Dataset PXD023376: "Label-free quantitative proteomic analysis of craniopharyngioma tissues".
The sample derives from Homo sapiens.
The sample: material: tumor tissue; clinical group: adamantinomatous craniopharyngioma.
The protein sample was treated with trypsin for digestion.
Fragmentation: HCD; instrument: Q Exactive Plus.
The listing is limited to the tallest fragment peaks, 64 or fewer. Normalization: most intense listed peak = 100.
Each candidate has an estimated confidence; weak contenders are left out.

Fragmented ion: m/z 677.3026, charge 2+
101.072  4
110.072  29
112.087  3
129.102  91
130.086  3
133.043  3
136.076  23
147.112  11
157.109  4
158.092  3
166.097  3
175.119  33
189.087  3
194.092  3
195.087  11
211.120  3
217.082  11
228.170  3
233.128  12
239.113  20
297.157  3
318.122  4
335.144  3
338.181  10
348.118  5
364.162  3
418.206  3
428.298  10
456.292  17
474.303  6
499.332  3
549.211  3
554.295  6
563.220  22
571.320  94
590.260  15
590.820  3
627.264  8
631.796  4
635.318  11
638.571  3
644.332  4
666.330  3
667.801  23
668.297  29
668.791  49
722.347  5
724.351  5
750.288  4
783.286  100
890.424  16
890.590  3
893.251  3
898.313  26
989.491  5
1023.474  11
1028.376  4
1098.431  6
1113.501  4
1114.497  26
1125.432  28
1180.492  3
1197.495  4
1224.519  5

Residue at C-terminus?
R = arginine.

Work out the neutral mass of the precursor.
Result 1352.591 Da; calc: (m/z − 1.00728) × 2.

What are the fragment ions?
175.119 = y1; 783.286 = y7; 898.313 = y8; 1098.431 = y10; 1197.495 = y11; 456.292 = b4; 571.320 = b5; 157.109 = y1-H2O; 158.092 = y1-NH3; 318.122 = y2-NH3; 549.211 = y5-NH3; 554.295 = b5-NH3; 428.298 = a4; 668.297 = precursor-H2O 2+; 668.791 = precursor-NH3 2+; 112.087 = immonium R-NH3; 133.043 = immonium C(cam)

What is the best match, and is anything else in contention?
RVSIN(deam)GC(cam)GSSC(cam)R
Match confidence: firm

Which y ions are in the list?
y1, y7, y8, y10 and y11.

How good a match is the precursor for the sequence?
The calculated m/z comes out at 677.3035, for an error of -1.4 ppm.

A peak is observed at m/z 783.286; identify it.
At m/z 783.286 the ion is y7, which denotes the last 7 residues (GCGSSCR), charge 1+.